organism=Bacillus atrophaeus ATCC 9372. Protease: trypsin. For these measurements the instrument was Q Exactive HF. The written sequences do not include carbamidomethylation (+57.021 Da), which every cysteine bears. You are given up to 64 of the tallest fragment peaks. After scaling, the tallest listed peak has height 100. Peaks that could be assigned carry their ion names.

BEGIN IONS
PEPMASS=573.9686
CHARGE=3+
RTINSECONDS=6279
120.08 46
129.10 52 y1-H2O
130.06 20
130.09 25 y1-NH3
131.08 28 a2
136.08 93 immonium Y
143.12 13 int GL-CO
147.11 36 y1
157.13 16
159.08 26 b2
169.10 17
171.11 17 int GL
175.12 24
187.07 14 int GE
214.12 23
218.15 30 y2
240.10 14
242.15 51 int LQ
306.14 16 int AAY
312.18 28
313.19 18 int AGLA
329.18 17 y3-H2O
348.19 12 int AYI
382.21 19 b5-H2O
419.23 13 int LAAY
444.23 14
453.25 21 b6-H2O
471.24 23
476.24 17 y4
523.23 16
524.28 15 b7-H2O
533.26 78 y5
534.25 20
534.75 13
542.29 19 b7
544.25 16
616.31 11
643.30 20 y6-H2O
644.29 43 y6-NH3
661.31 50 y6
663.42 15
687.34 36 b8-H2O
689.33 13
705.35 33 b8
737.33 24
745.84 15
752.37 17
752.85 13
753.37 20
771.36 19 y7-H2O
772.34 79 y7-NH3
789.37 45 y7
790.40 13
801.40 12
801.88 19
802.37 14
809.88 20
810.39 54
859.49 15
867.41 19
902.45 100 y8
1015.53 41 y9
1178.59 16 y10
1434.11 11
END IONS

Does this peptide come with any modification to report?
No, none to report.

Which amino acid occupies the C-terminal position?
Lysine, i.e. K.

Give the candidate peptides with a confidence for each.
ASAGLAAYILQQGEEAK
Confidence in the match: almost certain, 99%

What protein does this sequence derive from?
Phosphoglucomutase (BATR1942_02255, A0ABN3Z9K5), residues 68 to 84.

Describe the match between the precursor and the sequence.
Since the calculated m/z is 573.9686, the error works out to 0.0 ppm.

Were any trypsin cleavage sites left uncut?
None were missed.

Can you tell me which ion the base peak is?
What appears at m/z 902.45 is y8, namely the last 8 residues (LQQGEEAK), charge 1+.